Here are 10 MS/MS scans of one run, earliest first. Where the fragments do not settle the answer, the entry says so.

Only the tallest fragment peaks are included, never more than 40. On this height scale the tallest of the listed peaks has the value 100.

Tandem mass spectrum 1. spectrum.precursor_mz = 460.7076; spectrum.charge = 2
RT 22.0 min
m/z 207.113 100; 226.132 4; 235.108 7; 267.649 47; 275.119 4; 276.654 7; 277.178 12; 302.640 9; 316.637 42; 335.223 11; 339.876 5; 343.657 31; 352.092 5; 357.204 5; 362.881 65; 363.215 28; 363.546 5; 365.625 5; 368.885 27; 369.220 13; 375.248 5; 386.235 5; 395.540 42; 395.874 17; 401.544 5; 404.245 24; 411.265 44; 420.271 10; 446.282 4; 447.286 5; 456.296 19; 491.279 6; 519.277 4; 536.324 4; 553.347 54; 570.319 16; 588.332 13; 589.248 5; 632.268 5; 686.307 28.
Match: SFPSS[+79.9663]PSK[+4.0251]
Match confidence: fairly high
Lower-ranked matches: SFPS[+79.9663]SPSK[+4.0251] [very low]
Modifications: phosphorylation on S5 and a SILAC label on K8; Theoretical neutral mass: 919.3990 Da; Explained intensity: 31%; Backbone bonds with an ion: 3 of 7; Protein's organism: Homo sapiens
Identified fragments under the best match:
207.11: a2
235.11: b2
335.22: y3
343.66: y6^2+
352.09: internal PSS[+79.9663]
404.25: y4-H3PO4
491.28: y5-H3PO4
588.33: y6-H3PO4
589.25: y5
686.31: y6

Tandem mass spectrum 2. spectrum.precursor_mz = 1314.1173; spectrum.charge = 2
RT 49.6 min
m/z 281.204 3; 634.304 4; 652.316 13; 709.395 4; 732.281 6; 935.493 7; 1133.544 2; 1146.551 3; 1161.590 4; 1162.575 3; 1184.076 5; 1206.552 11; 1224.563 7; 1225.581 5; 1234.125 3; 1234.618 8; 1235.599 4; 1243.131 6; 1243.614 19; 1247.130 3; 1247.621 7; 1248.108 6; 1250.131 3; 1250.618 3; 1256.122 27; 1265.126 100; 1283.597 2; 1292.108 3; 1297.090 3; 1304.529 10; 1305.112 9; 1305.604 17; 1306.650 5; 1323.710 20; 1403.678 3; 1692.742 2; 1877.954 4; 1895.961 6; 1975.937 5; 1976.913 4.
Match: TR[+6.0201]S[+79.9663]WDSSSPVDR[+6.0201]PEPEAASPTTR[+6.0201]
Match confidence: low
Lower-ranked matches: TR[+6.0201]SWDSSS[+79.9663]PVDR[+6.0201]PEPEAASPTTR[+6.0201] [very low]; TR[+6.0201]SWDS[+79.9663]SSPVDR[+6.0201]PEPEAASPTTR[+6.0201] [very low]; TR[+6.0201]SWDSS[+79.9663]SPVDR[+6.0201]PEPEAASPTTR[+6.0201] [very low]
Protein's organism: Homo sapiens
Identified fragments under the best match:
634.30: b5-H3PO4
709.40: y7
732.28: b5
935.49: y9
1133.54: y21-H3PO4^2+
1161.59: y11
1206.55: b11-H3PO4
1265.13: prec-H3PO4^2+
1304.53: b11
1305.11: prec-H2O^2+
1305.60: prec-NH3^2+
1323.71: y12
1692.74: b14
1877.95: y18-H2O
1895.96: y18

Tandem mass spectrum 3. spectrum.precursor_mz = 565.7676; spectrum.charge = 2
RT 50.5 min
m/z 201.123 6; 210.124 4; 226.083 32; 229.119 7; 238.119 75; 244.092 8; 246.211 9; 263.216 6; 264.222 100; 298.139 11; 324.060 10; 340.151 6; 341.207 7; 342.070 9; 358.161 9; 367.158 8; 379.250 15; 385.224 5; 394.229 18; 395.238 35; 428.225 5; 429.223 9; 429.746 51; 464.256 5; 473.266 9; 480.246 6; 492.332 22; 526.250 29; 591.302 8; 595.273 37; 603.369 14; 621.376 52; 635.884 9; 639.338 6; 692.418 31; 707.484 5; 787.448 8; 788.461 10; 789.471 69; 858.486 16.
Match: SSS[+79.9663]PAELDLK[+4.0251]
Match confidence: fairly high
Modifications: phosphorylation on S3 and a SILAC label on K10; Theoretical neutral mass: 1129.5206 Da; Explained intensity: 67%; Backbone bonds with an ion: 6 of 9; Protein's organism: Homo sapiens
Identified fragments:
201.12: internal LD-CO
229.12: internal LD
244.09: b3-H3PO4
246.21: y2-H2O
264.22: y2
298.14: internal PAE
324.06: b3-H2O
340.15: internal ELD-H2O
342.07: b3
358.16: internal ELD
379.25: y3
395.24: y7^2+
429.75: y8-H3PO4^2+
473.27: y9-H3PO4^2+
492.33: y4
526.25: internal PAELD
603.37: y5-H2O
621.38: y5
639.34: internal PAELDL
692.42: y6
789.47: y7
858.49: y8-H3PO4

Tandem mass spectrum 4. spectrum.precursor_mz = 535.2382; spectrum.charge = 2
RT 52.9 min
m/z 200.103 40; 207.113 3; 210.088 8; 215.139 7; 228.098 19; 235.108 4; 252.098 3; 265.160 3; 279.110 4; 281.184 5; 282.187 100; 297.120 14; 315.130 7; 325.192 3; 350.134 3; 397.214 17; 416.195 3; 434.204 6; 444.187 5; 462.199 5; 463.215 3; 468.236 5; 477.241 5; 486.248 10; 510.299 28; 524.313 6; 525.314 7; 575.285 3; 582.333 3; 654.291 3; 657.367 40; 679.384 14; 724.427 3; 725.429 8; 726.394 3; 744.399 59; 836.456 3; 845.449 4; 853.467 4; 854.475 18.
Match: GS[+79.9663]TSFLDTR[+6.0201]
Match confidence: fairly high
Modifications: phosphorylation on S2 and a heavy SILAC label on R9; Theoretical neutral mass: 1068.4584 Da; Explained intensity: 63%; Backbone bonds with an ion: 6 of 8; Protein's organism: Homo sapiens
Identified fragments:
207.11: internal SF-CO
228.10: b3-H3PO4
235.11: internal SF
265.16: y2-NH3
282.19: y2
315.13: b4-H3PO4
397.21: y3
462.20: b5-H3PO4
486.25: prec-H3PO4^2+
510.30: y4
575.29: b6-H3PO4
657.37: y5
726.39: y6-H2O
744.40: y6
845.45: y7

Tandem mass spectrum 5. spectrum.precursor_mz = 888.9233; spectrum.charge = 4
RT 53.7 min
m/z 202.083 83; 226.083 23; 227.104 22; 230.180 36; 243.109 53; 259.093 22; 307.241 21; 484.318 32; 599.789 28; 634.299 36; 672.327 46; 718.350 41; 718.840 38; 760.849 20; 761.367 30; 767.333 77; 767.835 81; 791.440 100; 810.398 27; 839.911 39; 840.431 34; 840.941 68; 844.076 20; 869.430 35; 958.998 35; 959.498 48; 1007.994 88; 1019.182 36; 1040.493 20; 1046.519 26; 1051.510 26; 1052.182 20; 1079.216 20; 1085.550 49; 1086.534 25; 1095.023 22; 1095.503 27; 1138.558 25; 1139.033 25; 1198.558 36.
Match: SNPTPK[+4.0251]PTVS[+79.9663]PSSSSPNALVAQGSHSSTNS[+79.9663]PVHK[+4.0251]
Match confidence: very low
Lower-ranked matches: SNPTPK[+4.0251]PTVS[+79.9663]PSSSSPNALVAQGSHS[+79.9663]STNSPVHK[+4.0251] [very low]; SNPTPK[+4.0251]PTVS[+79.9663]PSSSSPNALVAQGSHSS[+79.9663]TNSPVHK[+4.0251] [very low]
Identified fragments under the best match:
202.08: b2
484.32: y4
634.30: y5-NH3
672.33: y19^3+
760.85: y14^2+
959.00: y19-H3PO4^2+
959.50: y19-H3PO4^2+ M+1
1007.99: y19^2+
1040.49: y9
1051.51: y20^2+
1095.02: y21^2+
1138.56: y22^2+

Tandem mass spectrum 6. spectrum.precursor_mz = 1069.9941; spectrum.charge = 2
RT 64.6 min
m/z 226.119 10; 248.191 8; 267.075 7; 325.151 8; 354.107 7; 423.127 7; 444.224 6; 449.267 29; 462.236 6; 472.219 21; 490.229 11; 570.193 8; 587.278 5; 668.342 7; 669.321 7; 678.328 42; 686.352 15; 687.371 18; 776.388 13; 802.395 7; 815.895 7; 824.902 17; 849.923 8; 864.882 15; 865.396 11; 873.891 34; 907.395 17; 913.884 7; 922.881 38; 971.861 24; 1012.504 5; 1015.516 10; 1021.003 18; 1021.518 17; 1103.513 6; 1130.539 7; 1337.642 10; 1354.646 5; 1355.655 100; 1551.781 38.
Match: S[+79.9663]VSSFPVPQDNVDTHPGSGK[+4.0251]
Match confidence: fairly high
Lower-ranked matches: SVS[+79.9663]SFPVPQDNVDTHPGSGK[+4.0251] [very low]
Modifications: phosphorylation on S1 and a SILAC label on K20; Theoretical neutral mass: 2137.9619 Da; Explained intensity: 67%; Backbone bonds with an ion: 11 of 19; Protein's organism: Homo sapiens
Identified fragments under the best match:
226.12: internal PQ
267.08: b2
354.11: b3
423.13: b4-H2O
449.27: y5
490.23: b5-H3PO4
570.19: b5-H2O
587.28: b6-H3PO4
669.32: y13-H2O^2+
678.33: y13^2+
686.35: b7-H3PO4
687.37: y7
776.39: y15^2+
802.40: y8
849.92: y16^2+
913.88: b17-H2O^2+
922.88: b17^2+
1015.52: y10
1021.00: prec-H3PO4^2+
1130.54: y11
1337.64: y13-H2O
1354.65: b13-H3PO4
1355.66: y13
1551.78: y15

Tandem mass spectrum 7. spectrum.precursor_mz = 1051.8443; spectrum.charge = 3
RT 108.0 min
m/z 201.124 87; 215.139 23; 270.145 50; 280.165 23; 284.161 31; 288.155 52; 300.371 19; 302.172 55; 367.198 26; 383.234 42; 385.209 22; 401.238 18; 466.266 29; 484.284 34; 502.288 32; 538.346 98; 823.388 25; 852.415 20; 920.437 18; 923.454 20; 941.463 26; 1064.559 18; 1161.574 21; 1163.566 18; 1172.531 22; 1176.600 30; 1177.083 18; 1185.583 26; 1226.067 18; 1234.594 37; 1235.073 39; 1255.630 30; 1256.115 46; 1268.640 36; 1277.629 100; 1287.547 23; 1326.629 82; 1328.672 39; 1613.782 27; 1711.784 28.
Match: TVSLTPSPTTQVETPDLVDHDNTS[+79.9663]PLFR[+6.0201]
Match confidence: medium
Lower-ranked matches: TVSLTPSPTTQVETPDLVDHDNT[+79.9663]SPLFR[+6.0201] [very low]
Protein's organism: Homo sapiens
Identified fragments under the best match:
201.12: b2
215.14: internal LT
270.15: b3-H2O
284.16: internal SLT-H2O
288.16: b3
302.17: internal SLT
383.23: b4-H2O
401.24: b4
502.29: b5
538.35: y4
920.44: y7
1172.53: y9
1185.58: y21-H3PO4^2+
1226.07: y21-NH3^2+
1277.63: y23-H3PO4^2+
1287.55: y10
1326.63: y23^2+
1711.78: y14

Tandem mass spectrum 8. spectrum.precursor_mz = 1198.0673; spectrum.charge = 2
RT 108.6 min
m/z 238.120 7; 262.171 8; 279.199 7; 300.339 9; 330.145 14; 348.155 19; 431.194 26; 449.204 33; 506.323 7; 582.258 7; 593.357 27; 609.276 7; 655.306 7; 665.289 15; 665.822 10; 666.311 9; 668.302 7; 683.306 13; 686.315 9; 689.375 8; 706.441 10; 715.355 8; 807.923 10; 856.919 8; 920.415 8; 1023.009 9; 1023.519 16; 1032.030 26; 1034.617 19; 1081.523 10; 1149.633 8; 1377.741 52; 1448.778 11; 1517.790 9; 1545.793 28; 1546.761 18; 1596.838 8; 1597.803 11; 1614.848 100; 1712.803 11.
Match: YAPSYTPS[+79.9663]APMDTNLLSNIQK[+4.0251]
Match confidence: high
Modifications: phosphorylation on S8 and a SILAC label on K21; Theoretical neutral mass: 2394.1116 Da; Explained intensity: 66%; Backbone bonds with an ion: 9 of 20; Protein's organism: Homo sapiens
Identified fragments:
262.17: y2-NH3
279.20: y2
330.15: internal PSY-H2O
348.16: internal PSY
449.20: internal PSYT
506.32: y4
582.26: b5
593.36: y5
655.31: a6
665.29: b6-H2O
683.31: b6
689.38: y12^2+
706.44: y6
807.92: y15-H3PO4^2+
856.92: y15^2+
920.42: b9-H3PO4
1032.03: y19-H3PO4^2+
1034.62: y9
1377.74: y12
1448.78: y13
1517.79: y14-H3PO4
1614.85: y15-H3PO4

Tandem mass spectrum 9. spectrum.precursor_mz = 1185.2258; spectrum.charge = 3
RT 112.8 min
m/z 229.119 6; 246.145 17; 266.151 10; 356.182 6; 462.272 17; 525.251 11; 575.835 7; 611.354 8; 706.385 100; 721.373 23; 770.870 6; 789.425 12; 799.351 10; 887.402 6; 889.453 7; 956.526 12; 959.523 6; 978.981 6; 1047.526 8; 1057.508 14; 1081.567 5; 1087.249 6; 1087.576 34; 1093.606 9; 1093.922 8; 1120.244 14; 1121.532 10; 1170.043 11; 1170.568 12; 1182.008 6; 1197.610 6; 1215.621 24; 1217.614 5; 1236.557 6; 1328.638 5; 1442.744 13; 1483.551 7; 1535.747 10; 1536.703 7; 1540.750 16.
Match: GAMPPAPVPAGTPAPPGPATMM[+15.9949]PDGTLGLT[+79.9663]PPTTER[+6.0201]
Match confidence: low
Lower-ranked matches: GAMPPAPVPAGTPAPPGPATM[+15.9949]MPDGTLGLT[+79.9663]PPTTER[+6.0201] [low]
Protein's organism: Homo sapiens
Identified fragments under the best match:
266.15: internal PPA
462.27: internal PPAPV
525.25: b6
706.39: y6
721.37: b8
770.87: y14^2+
789.43: y7-H3PO4
887.40: y7
889.45: b10
959.52: y9-H3PO4
1047.53: b12
1057.51: y9
1121.53: y21^2+
1170.04: y22^2+
1170.57: y10
1197.61: b14-H2O
1215.62: b14
1328.64: y12
1442.74: y14-H3PO4
1540.75: y14

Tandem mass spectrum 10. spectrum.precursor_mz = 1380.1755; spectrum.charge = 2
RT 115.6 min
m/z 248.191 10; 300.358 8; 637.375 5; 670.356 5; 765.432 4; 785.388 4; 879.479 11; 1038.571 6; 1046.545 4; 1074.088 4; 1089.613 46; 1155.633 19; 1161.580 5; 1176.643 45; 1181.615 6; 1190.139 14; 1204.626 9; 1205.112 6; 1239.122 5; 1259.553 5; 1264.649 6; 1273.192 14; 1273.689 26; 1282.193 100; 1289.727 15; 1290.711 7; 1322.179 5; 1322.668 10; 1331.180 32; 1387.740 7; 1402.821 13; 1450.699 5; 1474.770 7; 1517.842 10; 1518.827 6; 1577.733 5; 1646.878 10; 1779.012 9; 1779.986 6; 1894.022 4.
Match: ALS[+79.9663]YAS[+79.9663]LDK[+4.0251]EDLLSPINQNTLQR[+6.0201]
Match confidence: fairly high
Modifications: phosphorylation on S3, phosphorylation on S6, a SILAC label on K9 and a heavy SILAC label on R23; Theoretical neutral mass: 2758.3225 Da; Explained intensity: 49%; Backbone bonds with an ion: 12 of 22; Protein's organism: Homo sapiens
Identified fragments:
637.38: y5
765.43: y6
879.48: y7
1038.57: y18-H3PO4^2+
1074.09: y19-H3PO4^2+
1089.61: y9
1155.63: y20-H3PO4^2+
1176.64: y10
1204.63: y20^2+
1239.12: y21-H3PO4^2+
1259.55: b11-H3PO4
1289.73: y11
1331.18: prec-H3PO4^2+
1402.82: y12
1517.84: y13
1646.88: y14
1779.01: y15
1894.02: y16

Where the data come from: Organism(s): Homo sapiens. Recorded for this sample: strain: Jurkat (CD22BBz CAR clone) co-incubated with NALM6; material: cells; time: 15 min co-incubation; extract: phosphopeptides (TiO2 and Fe-NTA enrichment); fraction: high pH fraction 6. The proteins had been digested by trypsin. Precursors were fragmented using HCD; instrument: Q Exactive HF-X.